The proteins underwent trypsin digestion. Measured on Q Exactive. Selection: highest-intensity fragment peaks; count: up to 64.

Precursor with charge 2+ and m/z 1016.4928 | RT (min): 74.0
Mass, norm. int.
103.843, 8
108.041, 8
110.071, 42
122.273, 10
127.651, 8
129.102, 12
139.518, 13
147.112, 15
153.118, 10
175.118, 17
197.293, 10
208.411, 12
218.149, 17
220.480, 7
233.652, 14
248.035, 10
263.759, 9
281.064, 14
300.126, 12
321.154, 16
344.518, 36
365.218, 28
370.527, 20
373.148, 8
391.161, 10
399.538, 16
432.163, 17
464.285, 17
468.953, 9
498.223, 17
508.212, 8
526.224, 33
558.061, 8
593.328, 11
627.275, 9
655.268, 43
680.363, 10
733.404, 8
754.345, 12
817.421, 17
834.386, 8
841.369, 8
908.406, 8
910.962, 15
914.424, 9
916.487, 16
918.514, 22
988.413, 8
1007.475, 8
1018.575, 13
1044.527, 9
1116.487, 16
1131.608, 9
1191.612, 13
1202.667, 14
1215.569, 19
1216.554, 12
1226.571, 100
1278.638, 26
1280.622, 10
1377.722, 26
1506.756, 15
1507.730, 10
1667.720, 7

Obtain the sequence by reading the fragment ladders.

Neutral mass 2030.971 Da (precursor m/z 1016.4928, 2+).

y fragments, read from the C-terminus, starting with one water and one proton (19.018):
y1 147.112: +128.094 = K
y2 218.149: +71.037 = A
y3 365.218: +147.069 = F
y4 464.285: +99.067 = V
y5 593.328: +129.043 = E
y6 680.363: +87.035 = S
y7 817.421: +137.058 = H
y8 916.487: +99.066 = V
y10 1191.612: +275.125 = possibly F + Q, or K + M(+15.99)
y11 1278.638: +87.026 = S
y12 1377.722: +99.084 = V
y13 1506.756: +129.034 = E
End of the y ladder to MH+: 525.22 = a gap that this step does not resolve

For the b series, read from the N-terminus and start from a proton (1.007):
b 526.224: +525.217 = a gap that this step does not resolve
b 655.268: +129.044 = E
b 754.345: +99.077 = V
b 841.369: +87.024 = S
b 1116.487: +275.118 = possibly F + Q, or K + M(+15.99)
b 1215.569: +99.082 = V

So far the sequence reads {525.217}EVS{275.118}VHSEVFAK, with masses in place of the unread parts.

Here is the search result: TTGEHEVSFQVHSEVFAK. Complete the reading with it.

525.217 = TTGEH (calculated 525.218)
275.118 = FQ (calculated 275.127)
Total: 2030.970 Da calculated, 2030.971 Da from the precursor.

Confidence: very strong, 99%
Assigned peaks: H immonium = 110.07 | y1-H2O+ = 129.10 | y1+ = 147.11 | y2+ = 218.15 | y3+ = 365.22 | y4+ = 464.29 | b5-H2O+ = 508.21 | b5+ = 526.22 | y5+ = 593.33 | a6+ = 627.28 | b6+ = 655.27 | y6+ = 680.36 | b7+ = 754.35 | y7+ = 817.42 | b15++ = 834.39 | b8+ = 841.37 | y8+ = 916.49 | prec-H2O++ = 1007.48 | b10+ = 1116.49 | y10+ = 1191.61 | b11+ = 1215.57 | y11+ = 1278.64 | y12+ = 1377.72 | y13+ = 1506.76